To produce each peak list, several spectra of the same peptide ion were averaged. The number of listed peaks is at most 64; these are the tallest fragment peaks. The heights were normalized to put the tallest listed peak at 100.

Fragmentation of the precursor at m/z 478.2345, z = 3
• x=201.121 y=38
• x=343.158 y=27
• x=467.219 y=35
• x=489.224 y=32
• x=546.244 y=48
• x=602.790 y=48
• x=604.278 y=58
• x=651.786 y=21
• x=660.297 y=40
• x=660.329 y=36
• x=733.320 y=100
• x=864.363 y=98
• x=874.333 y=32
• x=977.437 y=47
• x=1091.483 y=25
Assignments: y3 +YER at 467.219 | y4 +H at 604.278 | y5 +E at 733.320 | y6 +M at 864.363 | y7 +L at 977.437 | y7(2+) at 489.224 | y8 +N at 1091.483 | y8(2+) at 546.244 | y9(2+) +L at 602.790 | y10(2+) +D at 660.297 | y10-17(2+) at 651.786 | a2 at 201.121 | DLN internal at 343.158
Possible sequences:
1. LDLNLMEHYER, probability 0.99
Calculated monoisotopic mass: 1431.6816 Da | Intensity explained: 90% | Bond coverage: 8 of 10 | Order taken from the database: Y9-R11

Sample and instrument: Sample organism: Zea mays. Fragmented by CID.